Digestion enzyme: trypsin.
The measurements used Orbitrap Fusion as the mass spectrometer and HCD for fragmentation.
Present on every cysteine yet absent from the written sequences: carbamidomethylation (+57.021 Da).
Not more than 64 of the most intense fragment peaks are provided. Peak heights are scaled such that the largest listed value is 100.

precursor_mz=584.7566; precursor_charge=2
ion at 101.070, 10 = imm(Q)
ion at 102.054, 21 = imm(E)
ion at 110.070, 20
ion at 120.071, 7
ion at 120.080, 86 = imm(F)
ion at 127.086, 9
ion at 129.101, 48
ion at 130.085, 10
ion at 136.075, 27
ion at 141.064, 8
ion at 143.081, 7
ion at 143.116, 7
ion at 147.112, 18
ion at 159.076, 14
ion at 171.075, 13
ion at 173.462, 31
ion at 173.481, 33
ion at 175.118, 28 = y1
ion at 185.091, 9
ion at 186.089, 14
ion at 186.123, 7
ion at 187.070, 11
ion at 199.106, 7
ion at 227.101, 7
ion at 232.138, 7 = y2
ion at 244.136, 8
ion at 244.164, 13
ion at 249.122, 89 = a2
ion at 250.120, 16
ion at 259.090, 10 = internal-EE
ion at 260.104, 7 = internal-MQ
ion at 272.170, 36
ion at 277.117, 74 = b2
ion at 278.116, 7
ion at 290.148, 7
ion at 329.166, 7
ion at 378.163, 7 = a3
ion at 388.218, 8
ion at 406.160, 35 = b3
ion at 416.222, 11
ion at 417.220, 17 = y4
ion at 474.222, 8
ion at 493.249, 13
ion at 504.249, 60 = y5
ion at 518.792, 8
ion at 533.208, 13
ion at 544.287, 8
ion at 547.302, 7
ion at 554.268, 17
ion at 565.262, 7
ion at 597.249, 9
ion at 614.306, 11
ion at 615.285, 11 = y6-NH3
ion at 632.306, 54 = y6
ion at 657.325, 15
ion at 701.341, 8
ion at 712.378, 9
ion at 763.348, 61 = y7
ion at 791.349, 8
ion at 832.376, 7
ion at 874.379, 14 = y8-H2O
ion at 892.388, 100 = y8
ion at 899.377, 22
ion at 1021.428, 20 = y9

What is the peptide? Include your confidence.
FEEMQSNAGR (secure)

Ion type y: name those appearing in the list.
y1, y2, y4, y5, y6, y7, y8 and y9.

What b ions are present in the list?
b2 and b3.

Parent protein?
Intermediate filament protein ON3 (H4Q32_015946, A0ABQ8LH71), residues 363 to 372; number of other genes with the same peptide: 1.